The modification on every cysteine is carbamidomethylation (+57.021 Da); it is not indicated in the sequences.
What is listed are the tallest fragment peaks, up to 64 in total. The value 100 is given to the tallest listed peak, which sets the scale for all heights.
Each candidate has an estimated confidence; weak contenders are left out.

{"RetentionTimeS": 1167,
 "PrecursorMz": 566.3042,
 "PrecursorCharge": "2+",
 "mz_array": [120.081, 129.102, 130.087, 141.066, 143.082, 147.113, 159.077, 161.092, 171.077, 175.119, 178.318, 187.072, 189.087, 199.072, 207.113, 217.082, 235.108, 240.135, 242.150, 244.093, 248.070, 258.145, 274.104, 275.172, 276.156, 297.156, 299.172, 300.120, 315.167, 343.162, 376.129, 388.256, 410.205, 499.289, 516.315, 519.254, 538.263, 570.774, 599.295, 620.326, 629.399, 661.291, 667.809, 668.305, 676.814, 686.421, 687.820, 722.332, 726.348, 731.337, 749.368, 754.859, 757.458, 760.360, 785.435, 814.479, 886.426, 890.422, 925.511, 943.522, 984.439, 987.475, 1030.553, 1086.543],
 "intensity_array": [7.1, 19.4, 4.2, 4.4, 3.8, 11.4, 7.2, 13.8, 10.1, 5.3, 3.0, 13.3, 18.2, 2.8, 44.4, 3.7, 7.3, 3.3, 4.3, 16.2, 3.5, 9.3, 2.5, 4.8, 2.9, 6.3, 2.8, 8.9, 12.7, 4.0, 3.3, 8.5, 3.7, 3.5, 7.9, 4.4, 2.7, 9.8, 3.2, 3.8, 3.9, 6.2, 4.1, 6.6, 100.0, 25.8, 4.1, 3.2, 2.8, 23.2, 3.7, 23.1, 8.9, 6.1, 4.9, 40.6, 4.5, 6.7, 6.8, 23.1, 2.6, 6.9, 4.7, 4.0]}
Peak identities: y1 +K (147.11) | y2 +Q (275.17) | y3 +L (388.26) | y4 +Q (516.32) | y5 +L (629.40) | y6 +G (686.42) | y7 +A (757.46) | y8 +G (814.48) | y9 +E (943.52) | y10 +S (1030.55) | b2 +TS (189.09) | y1-H2O (129.10) | y1-NH3 (130.09) | y2-NH3 (258.15) | y4-NH3 (499.29) | y9-H2O (925.51) | b2-H2O (171.08) | b3-H2O (300.12) | b8-H2O (726.35) | a2 (161.09) | int AGL (242.15) | int SEG (274.10) | int GLQ (299.17)
Peptide candidates:
1. TSEGAGLQLQK | very high
Modifications: none
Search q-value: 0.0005
From protein: Lysosomal alpha-glucosidase (GAA, P10253)
Residues: 893-903
Protein's organism: Homo sapiens
Observed mass: 1130.594 Da
Specificity: one end was not made by the enzyme

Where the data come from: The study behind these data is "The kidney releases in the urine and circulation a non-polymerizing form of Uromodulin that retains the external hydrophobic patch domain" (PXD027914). The sample was sourced from Homo sapiens. Recorded for this sample: method: Orbitrap Fusion Lumos, trypsin digest, EThcD. Digestion: trypsin. Fragmentation mode: HCD.